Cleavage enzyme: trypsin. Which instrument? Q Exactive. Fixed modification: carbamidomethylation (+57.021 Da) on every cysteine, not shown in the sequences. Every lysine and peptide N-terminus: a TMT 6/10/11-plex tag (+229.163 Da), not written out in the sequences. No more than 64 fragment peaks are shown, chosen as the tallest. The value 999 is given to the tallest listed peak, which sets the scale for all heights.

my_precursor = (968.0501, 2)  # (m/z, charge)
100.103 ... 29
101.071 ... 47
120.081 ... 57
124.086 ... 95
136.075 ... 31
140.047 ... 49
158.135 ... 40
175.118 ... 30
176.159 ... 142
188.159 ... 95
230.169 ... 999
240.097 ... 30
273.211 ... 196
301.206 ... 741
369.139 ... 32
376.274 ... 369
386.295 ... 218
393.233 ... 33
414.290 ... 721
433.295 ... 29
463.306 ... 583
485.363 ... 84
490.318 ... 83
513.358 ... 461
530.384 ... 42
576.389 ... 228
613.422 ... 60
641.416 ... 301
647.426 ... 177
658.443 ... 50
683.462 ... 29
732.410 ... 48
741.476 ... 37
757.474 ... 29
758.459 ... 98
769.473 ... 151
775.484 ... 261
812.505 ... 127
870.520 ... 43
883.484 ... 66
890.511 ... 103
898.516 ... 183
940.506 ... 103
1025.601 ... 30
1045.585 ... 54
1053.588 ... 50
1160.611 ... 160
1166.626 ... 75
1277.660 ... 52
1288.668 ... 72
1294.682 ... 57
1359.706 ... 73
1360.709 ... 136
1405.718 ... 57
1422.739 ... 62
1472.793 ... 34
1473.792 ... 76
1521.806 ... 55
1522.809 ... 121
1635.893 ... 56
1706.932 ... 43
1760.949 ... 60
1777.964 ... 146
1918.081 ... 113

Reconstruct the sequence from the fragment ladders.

The 2+ precursor at m/z 968.0501 corresponds to a neutral mass of 1934.086 Da.

The y ions, taken from the C-terminus, build up from water plus a proton (19.018):
y1 376.274: +357.256 = K(+229.16)
y2 463.306: +87.032 = S
y3 576.389: +113.083 = L/I
y4 647.426: +71.037 = A
y5 775.484: +128.058 = Q
y6 890.511: +115.027 = D
y8 1166.626: +276.115 = a gap consistent with E + F
y9 1294.682: +128.056 = Q
y10 1422.739: +128.057 = Q
y11 1521.806: +99.067 = V
Last y ion to MH+: 413.29 = a gap consistent with A + L/I, after taking off the terminal +229.16

The b-ion series, read from the N-terminus, with a start of 1.007 (one proton):
b1 301.206: +300.199 = A with the terminal +229.16
b2 414.290: +113.084 = L/I
b3 513.358: +99.068 = V
b4 641.416: +128.058 = Q
b5 769.473: +128.057 = Q
b6 898.516: +129.043 = E
b7 1045.585: +147.069 = F
b8 1160.611: +115.026 = D
b9 1288.668: +128.057 = Q
b10 1359.706: +71.038 = A
b11 1472.793: +113.087 = L/I
End of the b ladder to MH+ - H2O: 444.29 = a gap consistent with K(+229.16) + S

The peptide that matches is AIVQQEFDQAISK, with a calculated mass of 1934.088 Da. The ladders do not distinguish L from I.

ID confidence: almost certain, 99%
Assignments:
immonium Q	101.071
immonium F	120.081
tag ion	230.169
a1	273.211
b1	301.206
y1	376.274
a2	386.295
b2	414.290
y2	463.306
a3	485.363
b3	513.358
y3	576.389
a4	613.422
b4	641.416
y4	647.426
a5	741.476
y5-H2O	757.474
y5-NH3	758.459
b5	769.473
y5	775.484
a6	870.520
y6	890.511
b6	898.516
b7	1045.585
b8	1160.611
y8	1166.626
y9-NH3	1277.660
b9	1288.668
y9	1294.682
b10	1359.706
y10-NH3	1405.718
y10	1422.739
b11	1472.793
y11	1521.806